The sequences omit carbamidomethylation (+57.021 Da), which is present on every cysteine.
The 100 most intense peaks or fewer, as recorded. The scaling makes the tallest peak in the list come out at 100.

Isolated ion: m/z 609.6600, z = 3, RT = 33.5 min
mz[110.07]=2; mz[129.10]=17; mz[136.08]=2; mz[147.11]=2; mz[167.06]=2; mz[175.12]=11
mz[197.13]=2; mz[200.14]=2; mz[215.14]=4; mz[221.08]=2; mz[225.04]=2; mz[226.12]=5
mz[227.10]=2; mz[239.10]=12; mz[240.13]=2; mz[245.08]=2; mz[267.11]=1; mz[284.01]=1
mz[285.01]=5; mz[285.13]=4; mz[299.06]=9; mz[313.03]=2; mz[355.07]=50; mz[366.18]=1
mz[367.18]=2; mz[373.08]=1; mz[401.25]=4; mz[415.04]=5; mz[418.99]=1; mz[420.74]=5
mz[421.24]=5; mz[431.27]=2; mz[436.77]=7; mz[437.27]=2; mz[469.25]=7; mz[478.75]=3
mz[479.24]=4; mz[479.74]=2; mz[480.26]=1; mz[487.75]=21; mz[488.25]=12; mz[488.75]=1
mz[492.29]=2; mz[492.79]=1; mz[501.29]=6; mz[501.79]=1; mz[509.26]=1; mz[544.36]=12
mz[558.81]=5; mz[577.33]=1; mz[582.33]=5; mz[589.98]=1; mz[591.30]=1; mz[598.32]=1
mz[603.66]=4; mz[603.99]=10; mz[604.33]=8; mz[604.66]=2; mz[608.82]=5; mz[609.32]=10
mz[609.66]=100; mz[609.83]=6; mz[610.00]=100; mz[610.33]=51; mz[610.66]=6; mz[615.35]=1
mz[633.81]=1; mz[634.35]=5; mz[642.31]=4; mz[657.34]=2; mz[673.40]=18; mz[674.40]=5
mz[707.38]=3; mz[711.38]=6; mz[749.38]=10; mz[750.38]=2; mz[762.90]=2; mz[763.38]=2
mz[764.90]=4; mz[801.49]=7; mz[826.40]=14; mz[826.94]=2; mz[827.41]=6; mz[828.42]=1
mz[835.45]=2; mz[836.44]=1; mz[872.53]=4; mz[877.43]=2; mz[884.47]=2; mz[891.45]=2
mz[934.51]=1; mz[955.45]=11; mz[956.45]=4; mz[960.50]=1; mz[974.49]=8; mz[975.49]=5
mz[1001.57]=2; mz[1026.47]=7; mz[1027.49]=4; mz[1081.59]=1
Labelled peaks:
* 175.12 = y1 +R
* 431.27 = y3 +QK
* 544.36 = y4 +L
* 673.40 = y5 +E
* 801.49 = y6 +K
* 401.25 = y6^2
* 872.53 = y7 +A
* 436.77 = y7^2
* 1001.57 = y8 +E
* 501.29 = y8^2
* 558.81 = y9^2 +D
* 469.25 = b4
* 582.33 = b5 +L
* 711.38 = b6 +E
* 826.40 = b7 +D
* 955.45 = b8 +E
* 1026.47 = b9 +A
* 642.31 = b11^2 +KE
* 492.29 = y8-H2O^2
* 633.81 = b11-NH3^2
* 603.66 = precursor-H2O^3
* 603.99 = precursor-NH3^3
* 609.66 = precursor^3
* 437.27 = y7^2+i
* 492.79 = y8-H2O^2+i
* 501.79 = y8^2+i
* 604.33 = precursor-NH3^3+i
* 604.66 = precursor-NH3^3+2i
* 610.00 = precursor^3+i
* 610.33 = precursor^3+2i
* 610.66 = precursor^3+3i
* 674.40 = y5+i
* 827.41 = b7+i
* 828.42 = b7+2i
Best hit: RSPQLEDEAKELQKR (0.99)
PTMs: none
Calculated mass: 1825.9646 Da
Precursor error: -3.5 ppm
Cleavages seen: 10 of 14
Organism: Homo sapiens
Precursor neutral mass: 1825.958 Da

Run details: The sample under study is from Homo sapiens. The peptides result from digestion with trypsin. The experiment used HCD for fragmentation.